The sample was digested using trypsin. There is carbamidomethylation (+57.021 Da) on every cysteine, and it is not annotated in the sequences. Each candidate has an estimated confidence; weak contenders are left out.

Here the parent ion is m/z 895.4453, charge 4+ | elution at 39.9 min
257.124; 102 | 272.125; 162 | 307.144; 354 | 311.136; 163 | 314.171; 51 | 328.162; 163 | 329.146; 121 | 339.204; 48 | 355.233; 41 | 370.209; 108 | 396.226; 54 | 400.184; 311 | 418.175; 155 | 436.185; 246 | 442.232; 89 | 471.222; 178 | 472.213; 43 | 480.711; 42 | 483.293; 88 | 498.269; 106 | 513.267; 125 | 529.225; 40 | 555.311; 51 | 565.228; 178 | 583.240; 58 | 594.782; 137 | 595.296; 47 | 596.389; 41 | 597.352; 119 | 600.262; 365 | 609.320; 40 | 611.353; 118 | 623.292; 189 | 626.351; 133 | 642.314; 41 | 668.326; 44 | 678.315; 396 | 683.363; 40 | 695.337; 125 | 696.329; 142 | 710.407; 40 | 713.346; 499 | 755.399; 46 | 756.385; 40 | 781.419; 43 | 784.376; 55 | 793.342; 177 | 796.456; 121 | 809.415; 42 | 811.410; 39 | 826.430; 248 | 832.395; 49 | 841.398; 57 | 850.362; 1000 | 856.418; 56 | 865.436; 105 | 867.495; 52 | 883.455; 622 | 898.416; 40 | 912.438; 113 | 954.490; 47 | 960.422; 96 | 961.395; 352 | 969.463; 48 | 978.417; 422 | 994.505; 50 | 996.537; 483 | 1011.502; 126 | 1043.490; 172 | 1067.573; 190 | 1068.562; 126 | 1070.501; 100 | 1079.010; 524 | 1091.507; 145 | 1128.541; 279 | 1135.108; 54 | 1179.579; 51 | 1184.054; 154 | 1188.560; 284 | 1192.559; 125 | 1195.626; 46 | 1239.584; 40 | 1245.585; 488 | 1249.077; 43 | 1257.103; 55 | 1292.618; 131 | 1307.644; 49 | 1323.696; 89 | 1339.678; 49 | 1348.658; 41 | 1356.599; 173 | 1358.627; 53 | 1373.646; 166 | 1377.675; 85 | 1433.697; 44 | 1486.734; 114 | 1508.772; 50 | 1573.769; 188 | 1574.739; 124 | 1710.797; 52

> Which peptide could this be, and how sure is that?
AEAQAEILGLAQQVANNFHSIQGPIQGDLEECK (firm, 99%)

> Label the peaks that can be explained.
257.124 (internal-QQ) | 272.125 (b3) | 307.144 (y2) | 311.136 (internal-EAQ-18) | 314.171 (internal-AEI) | 328.162 (internal-AQQ) | 329.146 (internal-EAQ) | 339.204 (internal-PIQ) | 355.233 (internal-LGLA) | 370.209 (internal-GLAQ) | 396.226 (internal-IQGP) | 400.184 (b4) | 418.175 (y3-18) | 436.185 (y3) | 442.232 (internal-QAEI) | 471.222 (b5) | 480.711 (y8-18^2+) | 565.228 (y4) | 583.240 (b6-17) | 594.782 (y10^2+) | 600.262 (b6) | 623.292 (y11^2+) | 678.315 (y5) | 695.337 (b7-18) | 696.329 (b7-17) | 713.346 (b7) | 793.342 (y6) | 809.415 (b8-17) | 826.430 (b8) | 850.362 (y7) | 865.436 (b9-18) | 883.455 (b9) | 960.422 (y8-18) | 961.395 (y8-17) | 978.417 (y8) | 994.505 (b19-18^2+) | 996.537 (b10) | 1043.490 (y18^2+) | 1067.573 (b11) | 1070.501 (y19-17^2+) | 1079.010 (y19^2+) | 1091.507 (y9) | 1128.541 (y20^2+) | 1184.054 (y21-17^2+) | 1188.560 (y10) | 1192.559 (y21^2+) | 1195.626 (b12) | 1245.585 (y11) | 1323.696 (b13) | 1348.658 (y24^2+) | 1356.599 (y12-17) | 1373.646 (y12) | 1433.697 (y26^2+) | 1486.734 (y13) | 1573.769 (y14) | 1710.797 (y15)

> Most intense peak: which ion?
The peak at m/z 850.362 belongs to y7, i.e. the last 7 residues (GDLEECK), charge 1+.

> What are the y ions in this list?
y2, y3, y4, y5, y6, y7, y8, y9, y10, y11, y12, y13, y14, y15, y18, y19, y20, y21, y24 and y26.

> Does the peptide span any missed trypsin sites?
Count: 0.